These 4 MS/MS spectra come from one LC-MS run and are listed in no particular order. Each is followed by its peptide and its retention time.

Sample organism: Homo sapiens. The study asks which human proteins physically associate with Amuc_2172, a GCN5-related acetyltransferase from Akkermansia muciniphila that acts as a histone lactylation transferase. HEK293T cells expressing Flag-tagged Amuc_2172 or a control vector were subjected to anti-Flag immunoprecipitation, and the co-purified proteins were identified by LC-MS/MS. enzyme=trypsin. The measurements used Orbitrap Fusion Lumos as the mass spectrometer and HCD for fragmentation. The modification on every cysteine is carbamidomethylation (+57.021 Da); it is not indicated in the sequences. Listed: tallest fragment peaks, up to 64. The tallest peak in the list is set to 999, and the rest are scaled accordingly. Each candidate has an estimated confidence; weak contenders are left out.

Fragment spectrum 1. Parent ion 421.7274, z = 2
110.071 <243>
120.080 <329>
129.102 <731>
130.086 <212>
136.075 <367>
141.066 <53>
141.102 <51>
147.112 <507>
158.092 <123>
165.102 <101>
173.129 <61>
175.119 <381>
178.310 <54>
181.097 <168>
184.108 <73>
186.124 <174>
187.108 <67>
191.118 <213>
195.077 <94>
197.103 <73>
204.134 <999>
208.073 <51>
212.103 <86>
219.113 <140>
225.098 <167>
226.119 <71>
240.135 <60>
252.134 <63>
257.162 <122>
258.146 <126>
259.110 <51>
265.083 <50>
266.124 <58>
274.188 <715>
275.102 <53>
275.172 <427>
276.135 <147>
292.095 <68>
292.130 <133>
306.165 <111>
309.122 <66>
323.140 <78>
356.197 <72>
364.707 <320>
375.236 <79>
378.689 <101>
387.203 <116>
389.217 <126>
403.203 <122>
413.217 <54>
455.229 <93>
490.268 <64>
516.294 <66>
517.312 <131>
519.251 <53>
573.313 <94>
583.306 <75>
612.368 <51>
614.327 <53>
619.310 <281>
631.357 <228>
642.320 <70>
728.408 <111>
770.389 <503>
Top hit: NPNKDVR
How sure: firm
Next best: nothing close
Fragment assignments:
y1-NH3 158.092
y1 175.119
a2 184.108
b2-NH3 195.077
b2 212.103
b4-NH3 2+ 219.113
y2-NH3 257.162
y2 274.188
b5-H2O 2+ 276.135
b3-NH3 309.122
y6-NH3 2+ 356.197
y6 2+ 364.707
y3 389.217
parent-NH3 2+ 413.217
internal PNKD 455.229
y4 517.312
y5-NH3 614.327
y5 631.357
y6 728.408
RT (min): 2.0

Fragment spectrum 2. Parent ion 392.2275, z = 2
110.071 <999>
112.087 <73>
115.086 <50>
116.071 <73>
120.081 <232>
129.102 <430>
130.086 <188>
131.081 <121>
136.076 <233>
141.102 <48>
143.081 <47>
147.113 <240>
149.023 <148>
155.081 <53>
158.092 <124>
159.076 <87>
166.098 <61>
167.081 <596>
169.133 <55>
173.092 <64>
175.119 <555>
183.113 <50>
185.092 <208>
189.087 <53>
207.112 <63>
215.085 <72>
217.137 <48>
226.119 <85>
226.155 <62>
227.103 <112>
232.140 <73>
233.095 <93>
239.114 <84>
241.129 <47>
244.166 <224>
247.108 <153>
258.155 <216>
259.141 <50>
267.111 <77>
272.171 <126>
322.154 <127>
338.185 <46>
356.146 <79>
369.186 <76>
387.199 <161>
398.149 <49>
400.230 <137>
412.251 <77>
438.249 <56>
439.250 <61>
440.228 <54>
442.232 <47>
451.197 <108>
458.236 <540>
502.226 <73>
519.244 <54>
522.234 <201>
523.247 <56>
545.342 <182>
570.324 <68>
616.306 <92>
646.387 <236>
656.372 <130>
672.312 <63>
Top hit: HTAVVTR
How sure: good
Next best: nothing close
Fragment assignments:
H immonium 110.071
R-NH3 immonium 112.087
y1-NH3 158.092
y1 175.119
b2 239.114
y2-H2O 258.155
y2-NH3 259.141
y5 545.342
y6 646.387
RT (min): 13.6

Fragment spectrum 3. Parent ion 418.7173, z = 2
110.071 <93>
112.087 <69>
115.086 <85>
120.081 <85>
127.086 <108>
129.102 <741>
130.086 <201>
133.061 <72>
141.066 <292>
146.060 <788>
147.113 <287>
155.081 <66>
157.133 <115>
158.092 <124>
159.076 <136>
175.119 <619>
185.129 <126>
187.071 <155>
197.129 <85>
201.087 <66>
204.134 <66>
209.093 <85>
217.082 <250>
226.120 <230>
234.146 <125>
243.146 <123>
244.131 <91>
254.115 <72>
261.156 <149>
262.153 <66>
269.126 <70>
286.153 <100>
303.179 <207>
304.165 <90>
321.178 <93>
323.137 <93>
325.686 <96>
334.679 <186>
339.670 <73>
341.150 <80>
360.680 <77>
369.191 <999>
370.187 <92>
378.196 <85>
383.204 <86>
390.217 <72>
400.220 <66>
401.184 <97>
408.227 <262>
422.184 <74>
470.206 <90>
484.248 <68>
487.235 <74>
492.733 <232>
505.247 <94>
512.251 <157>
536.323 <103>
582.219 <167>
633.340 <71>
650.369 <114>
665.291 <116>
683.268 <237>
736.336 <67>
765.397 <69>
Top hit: ADNKFNK
How sure: firm
Next best: nothing close
Fragment assignments:
F immonium 120.081
y1-H2O 129.102
y1-NH3 130.086
y1 147.113
a2 159.076
b2 187.071
y2-H2O 243.146
y2-NH3 244.131
y2 261.156
y5 2+ 325.686
y6 2+ 383.204
y3-H2O 390.217
y3 408.227
y4 536.323
y5-NH3 633.340
y5 650.369
y6 765.397
RT (min): 6.1

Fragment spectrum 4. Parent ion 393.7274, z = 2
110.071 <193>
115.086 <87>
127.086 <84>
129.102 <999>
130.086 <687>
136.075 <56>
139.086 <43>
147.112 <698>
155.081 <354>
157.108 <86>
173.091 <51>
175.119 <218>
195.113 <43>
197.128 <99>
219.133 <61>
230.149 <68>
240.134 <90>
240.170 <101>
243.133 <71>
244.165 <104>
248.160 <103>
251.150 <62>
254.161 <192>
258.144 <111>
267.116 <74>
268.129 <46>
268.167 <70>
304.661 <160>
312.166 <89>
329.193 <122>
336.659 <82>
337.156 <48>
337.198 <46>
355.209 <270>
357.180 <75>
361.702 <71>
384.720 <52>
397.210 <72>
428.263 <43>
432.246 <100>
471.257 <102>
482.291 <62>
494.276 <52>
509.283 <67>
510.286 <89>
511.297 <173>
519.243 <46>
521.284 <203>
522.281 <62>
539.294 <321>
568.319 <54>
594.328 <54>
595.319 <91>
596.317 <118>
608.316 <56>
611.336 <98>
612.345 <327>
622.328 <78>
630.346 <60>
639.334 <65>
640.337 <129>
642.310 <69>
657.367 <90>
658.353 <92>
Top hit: RPTPSTK
How sure: good
Next best: nothing close
Fragment assignments:
y1-H2O 129.102
y1-NH3 130.086
y1 147.112
y2-H2O 230.149
y2 248.160
b2 254.161
y5-H2O 2+ 258.144
b3-H2O 337.198
b3 355.209
parent-H2O 2+ 384.720
y4 432.246
a5 511.297
b5-H2O 521.284
b5 539.294
a6 612.345
b6-H2O 622.328
y6 630.346
b6 640.337
RT (min): 4.2